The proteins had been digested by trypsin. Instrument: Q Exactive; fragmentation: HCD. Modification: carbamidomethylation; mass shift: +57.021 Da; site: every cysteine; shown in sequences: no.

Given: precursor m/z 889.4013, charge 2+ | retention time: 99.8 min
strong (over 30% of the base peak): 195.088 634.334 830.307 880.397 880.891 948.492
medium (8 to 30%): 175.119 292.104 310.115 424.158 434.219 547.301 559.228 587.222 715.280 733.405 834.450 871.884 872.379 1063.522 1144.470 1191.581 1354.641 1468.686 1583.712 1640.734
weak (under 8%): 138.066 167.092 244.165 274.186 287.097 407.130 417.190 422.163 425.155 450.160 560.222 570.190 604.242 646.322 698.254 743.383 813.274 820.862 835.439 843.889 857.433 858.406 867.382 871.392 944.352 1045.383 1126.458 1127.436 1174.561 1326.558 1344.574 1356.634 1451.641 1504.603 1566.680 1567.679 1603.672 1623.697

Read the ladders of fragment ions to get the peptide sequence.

From precursor m/z 889.4013 and charge 2+, the neutral mass comes to 1776.788 Da.

In the y series, reading runs from the C-terminus and begins at water plus a proton (19.018):
y1 175.119: +156.101 = R
y2 274.186: +99.067 = V
y3 434.219: +160.033 = C(+57.02)
y4 547.301: +113.082 = L/I
y5 634.334: +87.033 = S
y6 733.405: +99.071 = V
y7 834.450: +101.045 = T
y8 948.492: +114.042 = N
y9 1063.522: +115.030 = D
y10 1191.581: +128.059 = Q
y11 1354.641: +163.060 = Y
y12 1468.686: +114.045 = N
y13 1583.712: +115.026 = D
y14 1640.734: +57.022 = G
MH+ exceeds the last y ion by 137.06, corresponding to H

b ions, from the N-terminus, starting at a proton (1.007):
b2 195.088: +194.081 = a gap, perhaps G + H
b3 310.115: +115.027 = D
b4 424.158: +114.043 = N
b5 587.222: +163.064 = Y
b6 715.280: +128.058 = Q
b7 830.307: +115.027 = D
b8 944.352: +114.045 = N
b10 1144.470: +200.118 = a gap, perhaps L/I + S, or T + V
b12 1344.574: +200.104 = a gap, perhaps L/I + S, or T + V
b13 1504.603: +160.029 = C(+57.02)
b14 1603.672: +99.069 = V
Subtract the last b ion from the whole peptide (MH+, less water): 156.11 = R

Match = HGDNYQDNTVSLCVR, mass (calc.) = 1776.785 Da. The masses do not tell L from I, so that choice is not read from the ladders.

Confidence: 0.99
What each peak is: {"175.119": "y1 +R", "274.186": "y2 +V", "434.219": "y3 +C", "547.301": "y4 +L", "634.334": "y5 +S", "733.405": "y6 +V", "834.450": "y7 +T", "948.492": "y8 +N", "1063.522": "y9 +D", "1191.581": "y10 +Q", "1354.641": "y11 +Y", "1468.686": "y12 +N", "1583.712": "y13 +D", "1640.734": "y14 +G", "195.088": "b2 +HG", "310.115": "b3 +D", "424.158": "b4 +N", "587.222": "b5 +Y", "715.280": "b6 +Q", "830.307": "b7 +D", "944.352": "b8 +N", "1144.470": "b10 +TV", "1344.574": "b12 +SL", "1504.603": "b13 +C", "1603.672": "b14 +V", "417.190": "y3-17", "1174.561": "y10-17", "1566.680": "y13-17", "1623.697": "y14-17", "292.104": "b3-18", "407.130": "b4-17", "570.190": "b5-17", "698.254": "b6-17", "813.274": "b7-17", "1126.458": "b10-18", "1127.436": "b10-17", "167.092": "a2", "559.228": "a5", "880.397": "prec-18^2", "880.891": "prec-17^2", "287.097": "int(GDN)", "450.160": "int(GDNY)", "1567.679": "y13-17 13C"}